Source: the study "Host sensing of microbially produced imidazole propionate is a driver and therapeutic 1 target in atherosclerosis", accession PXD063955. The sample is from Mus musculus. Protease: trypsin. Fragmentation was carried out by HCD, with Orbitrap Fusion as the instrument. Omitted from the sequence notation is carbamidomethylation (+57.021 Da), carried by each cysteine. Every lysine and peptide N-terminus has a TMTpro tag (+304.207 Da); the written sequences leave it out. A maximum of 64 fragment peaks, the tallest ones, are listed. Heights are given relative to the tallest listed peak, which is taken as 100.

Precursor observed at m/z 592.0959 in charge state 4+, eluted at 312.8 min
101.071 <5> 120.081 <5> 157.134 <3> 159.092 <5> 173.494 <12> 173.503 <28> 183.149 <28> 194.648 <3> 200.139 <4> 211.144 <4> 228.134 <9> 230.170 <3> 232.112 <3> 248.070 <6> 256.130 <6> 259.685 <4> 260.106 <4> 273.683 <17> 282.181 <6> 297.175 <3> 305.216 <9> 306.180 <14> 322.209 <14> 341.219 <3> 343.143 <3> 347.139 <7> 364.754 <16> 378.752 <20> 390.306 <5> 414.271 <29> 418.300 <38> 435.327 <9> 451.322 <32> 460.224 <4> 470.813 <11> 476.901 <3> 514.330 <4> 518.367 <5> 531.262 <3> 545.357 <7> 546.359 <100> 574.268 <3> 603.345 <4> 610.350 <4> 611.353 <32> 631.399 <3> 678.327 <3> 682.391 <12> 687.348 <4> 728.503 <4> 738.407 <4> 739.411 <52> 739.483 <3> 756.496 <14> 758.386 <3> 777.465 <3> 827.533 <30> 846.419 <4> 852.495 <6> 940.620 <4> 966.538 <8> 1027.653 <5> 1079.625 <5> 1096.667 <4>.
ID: LQPIALSCVLNIGACK
Confidence: 99%
Modifications: only the fixed ones; Elemental formula: C92[13C]14H183N23[15N]4O28S2; Explained intensity: 65%; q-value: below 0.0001; Source protein: Peptidyl-prolyl cis-trans isomerase D (Ppid, Q9CR16); Residues: 268-283; Neutral mass: 2364.354 Da
Labelled peaks: 451.322: y1 +K, 611.353: y2 +C, 306.180: y2²⁺, 682.391: y3 +A, 739.411: y4 +G, 852.495: y5 +I, 966.538: y6 +N, 1079.625: y7 +L, 418.300: b1 +L, 546.359: b2 +Q, 756.496: b4 +PI, 827.533: b5 +A, 940.620: b6 +L, 1027.653: b7 +S, 390.306: a1, 518.367: a2, 728.503: a4, 183.149: internal PI-CO, 200.139: internal LN-CO, 211.144: internal PI, 228.134: internal LN, 232.112: internal CV-CO, 248.070: internal SC, 260.106: internal CV, 282.181: internal PIA, 341.219: internal LNI, 347.139: internal SCV, 460.224: internal LSCV, 101.071: imm Q, 305.216: cleaved tag